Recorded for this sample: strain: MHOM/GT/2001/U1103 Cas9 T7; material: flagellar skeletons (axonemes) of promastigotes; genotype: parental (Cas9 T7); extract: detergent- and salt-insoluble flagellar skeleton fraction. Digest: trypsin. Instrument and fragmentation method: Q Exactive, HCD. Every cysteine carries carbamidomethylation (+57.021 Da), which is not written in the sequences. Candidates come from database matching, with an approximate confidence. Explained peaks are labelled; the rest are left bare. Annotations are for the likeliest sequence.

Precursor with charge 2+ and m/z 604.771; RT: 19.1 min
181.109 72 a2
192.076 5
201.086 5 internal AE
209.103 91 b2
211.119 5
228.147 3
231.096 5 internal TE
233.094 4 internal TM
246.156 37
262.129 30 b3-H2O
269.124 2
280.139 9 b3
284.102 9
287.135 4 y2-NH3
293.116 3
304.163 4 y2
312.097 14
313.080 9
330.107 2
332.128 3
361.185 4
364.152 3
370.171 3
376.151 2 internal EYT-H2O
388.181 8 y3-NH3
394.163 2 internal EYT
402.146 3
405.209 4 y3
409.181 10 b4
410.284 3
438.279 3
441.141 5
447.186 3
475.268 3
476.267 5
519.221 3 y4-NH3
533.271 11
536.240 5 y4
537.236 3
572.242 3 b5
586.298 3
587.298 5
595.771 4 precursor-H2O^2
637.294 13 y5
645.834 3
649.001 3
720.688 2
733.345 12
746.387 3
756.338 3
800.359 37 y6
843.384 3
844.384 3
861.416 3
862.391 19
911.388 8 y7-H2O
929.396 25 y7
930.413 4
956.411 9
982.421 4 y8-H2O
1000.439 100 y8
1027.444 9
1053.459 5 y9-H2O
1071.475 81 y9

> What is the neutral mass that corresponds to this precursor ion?
Evaluating 2 × (m/z − 1.00728) gives 1207.527 Da.

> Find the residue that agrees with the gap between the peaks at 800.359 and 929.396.
The observed gap, 129.037, agrees with the residue mass of glutamate (E), 129.043.

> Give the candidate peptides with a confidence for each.
HAAEYTMTER (confident)